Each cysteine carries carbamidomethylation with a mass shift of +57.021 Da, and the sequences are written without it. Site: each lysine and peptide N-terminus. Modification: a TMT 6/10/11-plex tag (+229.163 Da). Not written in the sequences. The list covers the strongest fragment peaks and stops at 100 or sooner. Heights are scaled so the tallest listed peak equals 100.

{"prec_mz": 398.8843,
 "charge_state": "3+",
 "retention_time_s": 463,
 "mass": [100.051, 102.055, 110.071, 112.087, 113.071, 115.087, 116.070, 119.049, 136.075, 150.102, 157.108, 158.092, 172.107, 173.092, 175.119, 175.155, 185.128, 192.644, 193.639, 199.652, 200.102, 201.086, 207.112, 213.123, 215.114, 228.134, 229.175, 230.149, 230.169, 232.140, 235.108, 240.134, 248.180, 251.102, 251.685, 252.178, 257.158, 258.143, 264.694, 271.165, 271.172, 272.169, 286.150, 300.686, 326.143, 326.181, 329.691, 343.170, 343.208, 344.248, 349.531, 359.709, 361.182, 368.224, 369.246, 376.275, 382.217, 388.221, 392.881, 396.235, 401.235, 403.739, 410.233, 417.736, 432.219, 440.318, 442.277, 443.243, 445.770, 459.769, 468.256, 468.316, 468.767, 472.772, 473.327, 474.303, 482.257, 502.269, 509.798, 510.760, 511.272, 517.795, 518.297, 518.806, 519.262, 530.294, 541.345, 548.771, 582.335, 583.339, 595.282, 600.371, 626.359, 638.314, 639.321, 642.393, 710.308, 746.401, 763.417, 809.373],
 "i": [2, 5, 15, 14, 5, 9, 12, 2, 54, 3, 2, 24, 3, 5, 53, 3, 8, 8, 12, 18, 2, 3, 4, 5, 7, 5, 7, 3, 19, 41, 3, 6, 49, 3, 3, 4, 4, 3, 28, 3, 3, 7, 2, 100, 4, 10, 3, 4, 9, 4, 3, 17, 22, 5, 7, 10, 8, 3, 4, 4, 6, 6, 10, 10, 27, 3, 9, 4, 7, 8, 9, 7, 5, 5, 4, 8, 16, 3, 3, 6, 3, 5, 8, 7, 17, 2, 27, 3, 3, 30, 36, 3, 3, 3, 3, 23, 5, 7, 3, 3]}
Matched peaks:
* 102.055 = Imm-E
* 112.087 = Imm-R-NH3
* 136.075 = Imm-Y
* 157.108 = y1-H2O
* 158.092 = y1-NH3
* 173.092 = internal AE-CO
* 175.119 = y1
* 193.639 = b1²⁺
* 201.086 = internal AE
* 207.112 = internal YA-CO
* 215.114 = y2-NH3
* 230.169 = cleaved tag
* 232.140 = y2
* 235.108 = internal YA
* 300.686 = b3²⁺
* 343.170 = y3-H2O
* 361.182 = y3
* 382.217 = b4²⁺
* 392.881 = precursor-H2O³⁺
* 417.736 = b5²⁺
* 432.219 = y4
* 468.316 = b2-NH3
* 482.257 = b6²⁺
* 583.339 = b3-NH3
* 595.282 = y5
* 600.371 = b3
* 710.308 = y6
* 746.401 = b4-NH3
* 809.373 = y7
Best hit: RVDYAEGR [very strong, 99%]
Modified residues: only the fixed ones; Formula: C48[13C]4H84N15[15N]O16; Precursor mass error: -3.8 ppm; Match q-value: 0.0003; Residues whose order the peaks leave open: none

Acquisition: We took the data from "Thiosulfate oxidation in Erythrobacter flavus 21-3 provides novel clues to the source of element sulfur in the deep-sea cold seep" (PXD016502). The sample analysed here came from Qipengyuania flava. Experimental condition: strain: 21-3; genome: CP032228; material: cells; genotype: wild type; medium: 2216E marine broth in artificial seawater. Digested with trypsin. Instrument: Q Exactive Plus (fragmentation by HCD).